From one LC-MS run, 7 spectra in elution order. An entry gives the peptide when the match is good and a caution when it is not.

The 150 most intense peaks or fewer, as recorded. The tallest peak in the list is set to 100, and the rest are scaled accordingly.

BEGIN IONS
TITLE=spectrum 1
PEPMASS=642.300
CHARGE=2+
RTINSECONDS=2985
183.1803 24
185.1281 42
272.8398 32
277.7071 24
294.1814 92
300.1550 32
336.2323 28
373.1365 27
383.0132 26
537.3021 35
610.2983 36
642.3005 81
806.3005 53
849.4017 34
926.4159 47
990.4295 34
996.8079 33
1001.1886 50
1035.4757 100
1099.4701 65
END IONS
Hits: {"AIDAM[Oxidation]NDKDFK": "80%"}
Assignments: 185.1281 b2, 294.1814 y2, 300.1550 b3, 537.3021 y4, 610.2983 prec-CH4SO++, 642.3005 prec++, 926.4159 b9-CH4SO, 1035.4757 y9-CH4SO, 1099.4701 y9

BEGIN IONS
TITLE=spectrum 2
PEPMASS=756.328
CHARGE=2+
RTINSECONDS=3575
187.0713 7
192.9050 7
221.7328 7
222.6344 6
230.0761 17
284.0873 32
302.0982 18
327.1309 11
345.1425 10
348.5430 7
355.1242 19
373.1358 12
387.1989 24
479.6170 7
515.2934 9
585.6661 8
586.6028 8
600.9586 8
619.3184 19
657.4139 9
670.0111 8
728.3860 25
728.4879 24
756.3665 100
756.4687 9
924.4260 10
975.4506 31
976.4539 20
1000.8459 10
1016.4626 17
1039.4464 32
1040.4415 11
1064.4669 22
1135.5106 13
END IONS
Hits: {"EGDAVDDFM[Oxidation]KPDR at M+1": "99%"}
Assignments: 187.0713 b2, 284.0873 b3-H2O, 302.0982 b3, 345.1425 a4, 355.1242 b4-H2O, 373.1358 b4, 387.1989 y3, 515.2934 y4, 924.4260 y7, 975.4506 y8-CH4SO, 976.4539 y8-CH4SO iso1, 1039.4464 y8, 1040.4415 y8 iso1

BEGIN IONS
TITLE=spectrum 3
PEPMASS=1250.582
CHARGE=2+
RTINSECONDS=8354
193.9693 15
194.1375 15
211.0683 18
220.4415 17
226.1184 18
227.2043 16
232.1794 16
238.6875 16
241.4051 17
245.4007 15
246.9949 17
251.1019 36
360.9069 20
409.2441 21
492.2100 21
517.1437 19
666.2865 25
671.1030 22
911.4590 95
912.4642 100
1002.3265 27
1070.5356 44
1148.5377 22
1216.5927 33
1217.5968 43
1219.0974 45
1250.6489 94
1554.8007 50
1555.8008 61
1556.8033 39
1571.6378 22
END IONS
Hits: {"SYAGFTDSDPQIFGTPYNQYVK at M+2": "60%"}
Assignments: 251.1019 b2, 409.2441 y3, 666.2865 internal PYNQY, 911.4590 y7, 912.4642 y7 iso1, 1216.5927 y10, 1217.5968 y10 iso1, 1554.8007 y13, 1555.8008 y13 iso1, 1556.8033 y13 iso2

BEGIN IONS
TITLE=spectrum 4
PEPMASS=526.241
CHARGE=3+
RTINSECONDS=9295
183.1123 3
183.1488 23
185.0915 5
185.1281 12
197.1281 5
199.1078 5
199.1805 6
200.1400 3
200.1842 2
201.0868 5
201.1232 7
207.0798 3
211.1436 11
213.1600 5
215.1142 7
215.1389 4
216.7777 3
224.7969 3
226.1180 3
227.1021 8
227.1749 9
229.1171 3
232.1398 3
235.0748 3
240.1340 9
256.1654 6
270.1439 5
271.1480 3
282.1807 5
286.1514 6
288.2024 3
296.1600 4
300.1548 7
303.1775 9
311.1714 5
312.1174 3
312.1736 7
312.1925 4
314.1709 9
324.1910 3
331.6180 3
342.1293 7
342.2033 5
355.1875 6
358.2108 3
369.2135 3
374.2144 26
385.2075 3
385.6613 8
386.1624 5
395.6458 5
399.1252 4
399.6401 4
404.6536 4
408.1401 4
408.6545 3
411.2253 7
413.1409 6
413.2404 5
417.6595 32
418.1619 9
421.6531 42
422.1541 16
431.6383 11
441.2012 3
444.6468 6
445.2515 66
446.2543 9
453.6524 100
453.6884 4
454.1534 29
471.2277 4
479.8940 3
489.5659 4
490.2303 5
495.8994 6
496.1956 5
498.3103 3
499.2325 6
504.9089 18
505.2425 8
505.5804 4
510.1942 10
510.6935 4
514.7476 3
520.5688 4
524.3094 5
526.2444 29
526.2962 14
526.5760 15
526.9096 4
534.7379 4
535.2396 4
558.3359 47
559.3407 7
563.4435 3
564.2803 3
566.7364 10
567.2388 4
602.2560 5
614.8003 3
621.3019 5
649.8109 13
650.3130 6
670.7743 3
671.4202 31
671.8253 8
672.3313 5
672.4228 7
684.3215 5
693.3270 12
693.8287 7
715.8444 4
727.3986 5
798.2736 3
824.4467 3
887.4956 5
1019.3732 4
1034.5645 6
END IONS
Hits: none found

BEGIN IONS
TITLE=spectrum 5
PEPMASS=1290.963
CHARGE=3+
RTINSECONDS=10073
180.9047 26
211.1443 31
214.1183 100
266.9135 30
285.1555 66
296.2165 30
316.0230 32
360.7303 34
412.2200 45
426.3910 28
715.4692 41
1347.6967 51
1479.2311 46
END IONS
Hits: {"VNAFYDGFPINSPDSGEIVWQSVNM[Oxidation]NAADKVEVLK at M+1": "35%", "VNAFYDGFPIN[Deamidated]SPDSGEIVWQSVNM[Oxidation]NAADKVEVLK": "15%"}
Assignments under the best match: 211.1443 internal PI, 214.1183 b2, 285.1555 b3, 412.2200 internal PINS, 715.4692 y6, 1347.6967 y12

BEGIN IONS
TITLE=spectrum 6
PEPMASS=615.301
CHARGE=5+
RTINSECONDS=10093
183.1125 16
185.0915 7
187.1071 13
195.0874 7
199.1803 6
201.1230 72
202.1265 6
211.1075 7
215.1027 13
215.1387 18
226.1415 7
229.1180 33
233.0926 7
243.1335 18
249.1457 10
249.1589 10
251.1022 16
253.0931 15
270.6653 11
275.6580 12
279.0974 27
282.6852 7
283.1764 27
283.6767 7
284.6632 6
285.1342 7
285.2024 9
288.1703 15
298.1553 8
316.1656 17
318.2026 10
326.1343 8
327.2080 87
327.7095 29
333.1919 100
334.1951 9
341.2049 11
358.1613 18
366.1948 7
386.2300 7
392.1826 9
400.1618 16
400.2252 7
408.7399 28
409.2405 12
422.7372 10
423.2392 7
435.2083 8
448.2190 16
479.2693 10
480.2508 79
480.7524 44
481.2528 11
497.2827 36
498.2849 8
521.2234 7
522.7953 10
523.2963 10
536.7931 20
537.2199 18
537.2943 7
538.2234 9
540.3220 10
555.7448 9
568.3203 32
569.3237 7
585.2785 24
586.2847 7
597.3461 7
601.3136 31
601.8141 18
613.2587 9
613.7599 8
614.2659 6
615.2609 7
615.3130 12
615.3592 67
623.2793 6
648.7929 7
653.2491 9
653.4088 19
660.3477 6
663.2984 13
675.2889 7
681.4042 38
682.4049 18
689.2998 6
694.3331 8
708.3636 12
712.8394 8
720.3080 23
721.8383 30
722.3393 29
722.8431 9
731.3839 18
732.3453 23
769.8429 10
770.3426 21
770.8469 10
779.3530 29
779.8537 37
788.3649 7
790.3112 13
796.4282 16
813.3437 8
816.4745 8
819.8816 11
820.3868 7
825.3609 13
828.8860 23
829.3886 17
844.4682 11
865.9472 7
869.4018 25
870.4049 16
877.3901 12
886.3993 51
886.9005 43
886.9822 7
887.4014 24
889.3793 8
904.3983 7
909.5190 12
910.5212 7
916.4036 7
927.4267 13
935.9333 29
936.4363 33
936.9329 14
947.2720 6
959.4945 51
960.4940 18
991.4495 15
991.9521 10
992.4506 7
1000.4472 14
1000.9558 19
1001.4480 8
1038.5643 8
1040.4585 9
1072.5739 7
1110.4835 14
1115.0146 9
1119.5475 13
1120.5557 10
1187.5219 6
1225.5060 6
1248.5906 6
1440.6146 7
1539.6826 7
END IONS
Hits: {"RKPDALYDLEVDVDGHEHIHFHDWK at M+1": "99%"}
Assignments: 187.1071 internal VD-CO, 195.0874 internal GH, 201.1230 internal DL-CO, 202.1265 internal DL-CO iso1, 215.1027 internal VD, 215.1387 internal LE-CO, 229.1180 internal DL, 243.1335 internal LE, 249.1457 b4++, 251.1022 internal YD-CO, 253.0931 internal HD, 275.6580 b5-H2O++, 279.0974 internal YD, 284.6632 b5++, 285.1342 internal HF, 285.2024 b2, 316.1656 y2-NH3, 333.1919 y2, 334.1951 y2 iso1, 341.2049 b6++, 358.1613 y5-NH3++, 392.1826 internal LYD, 400.1618 internal FHD, 422.7372 b7++, 423.2392 b7++ iso1, 435.2083 y6++, 448.2190 y3, 479.2693 b4-H2O, 480.2508 b8++, 480.7524 b8++ iso1, 481.2528 b8++ iso2, 497.2827 b4, 498.2849 b4 iso1, 521.2234 internal YDLE, 536.7931 b9++, 537.2199 internal HFHD, 537.2943 b9++ iso1, 538.2234 internal HFHD iso1, 540.3220 a5, 568.3203 b5, 569.3237 b5 iso1, 585.2785 y4, 586.2847 y4 iso1, 601.3136 b10++, 601.8141 b10++ iso1, 653.4088 a6, 681.4042 b6, 682.4049 b6 iso1, 708.3636 b12++, 712.8394 y11-H2O++, 721.8383 y11++, 722.3393 y11++ iso1, 722.8431 y11++ iso2, 732.3453 y5, 770.3426 y12-H2O++, 770.8469 y12-H2O++ iso1, 779.3530 y12++, 779.8537 y12++ iso1, 816.4745 a7, 819.8816 y13-H2O++, 820.3868 y13-H2O++ iso1, 828.8860 y13++, 829.3886 y13++ iso1, 844.4682 b7, 869.4018 y6, 870.4049 y6 iso1, 877.3901 y14-H2O++, 886.3993 y14++, 886.9005 y14++ iso1, 887.4014 y14++ iso2, 927.4267 y15-NH3++, 935.9333 y15++, 936.4363 y15++ iso1, 936.9329 y15++ iso2, 959.4945 b8, 960.4940 b8 iso1, 991.4495 y16-H2O++, 991.9521 y16-H2O++ iso1, 992.4506 y16-H2O++ iso2, 1000.4472 y16++, 1000.9558 y16++ iso1, 1072.5739 b9, 1119.5475 y8, 1120.5557 y8 iso1, 1187.5219 y19-NH3++, 1248.5906 y9, 1539.6826 y12-H2O

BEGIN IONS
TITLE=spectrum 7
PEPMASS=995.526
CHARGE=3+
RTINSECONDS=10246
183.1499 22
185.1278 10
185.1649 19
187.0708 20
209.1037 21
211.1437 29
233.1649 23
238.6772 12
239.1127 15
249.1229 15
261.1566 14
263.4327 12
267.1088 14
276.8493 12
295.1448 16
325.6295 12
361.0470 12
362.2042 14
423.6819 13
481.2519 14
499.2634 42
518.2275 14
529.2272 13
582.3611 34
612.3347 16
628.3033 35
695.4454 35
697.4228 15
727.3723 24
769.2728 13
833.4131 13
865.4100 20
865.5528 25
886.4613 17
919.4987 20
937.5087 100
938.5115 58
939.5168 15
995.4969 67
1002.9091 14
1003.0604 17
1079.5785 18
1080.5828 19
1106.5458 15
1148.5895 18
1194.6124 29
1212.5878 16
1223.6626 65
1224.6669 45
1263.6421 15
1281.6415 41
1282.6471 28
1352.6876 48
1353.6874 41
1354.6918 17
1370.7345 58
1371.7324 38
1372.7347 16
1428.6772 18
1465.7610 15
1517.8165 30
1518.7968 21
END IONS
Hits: {"KGSPLVIGLGDGEFFIASDAAPIVEHTNK at M+2": "99%"}
Assignments: 183.1499 internal PL-CO, 185.1278 internal IA, 187.0708 internal GE, 211.1437 internal PL, 239.1127 internal HT, 261.1566 y2, 267.1088 internal EH, 295.1448 internal FF, 362.2042 y3, 481.2519 y4-H2O, 499.2634 y4, 582.3611 b6, 612.3347 b13++, 628.3033 y5, 695.4454 b7, 727.3723 y6, 865.5528 b9, 886.4613 b18-NH3++, 919.4987 y8-H2O, 937.5087 y8, 938.5115 y8 iso1, 939.5168 y8 iso2, 1079.5785 y10, 1080.5828 y10 iso1, 1194.6124 y11, 1223.6626 b13, 1224.6669 b13 iso1, 1263.6421 y12-H2O, 1281.6415 y12, 1282.6471 y12 iso1, 1352.6876 y13, 1353.6874 y13 iso1, 1354.6918 y13 iso2, 1370.7345 b14, 1371.7324 b14 iso1, 1372.7347 b14 iso2, 1465.7610 y14, 1517.8165 b15

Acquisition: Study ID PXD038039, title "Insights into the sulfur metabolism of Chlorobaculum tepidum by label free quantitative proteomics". The sample under study is from Chlorobaculum tepidum TLS. Sample conditions: material: whole cell lysate; time: 20 hours post incubation. Enzymatic digestion was performed using trypsin. Spectra were acquired by HCD fragmentation.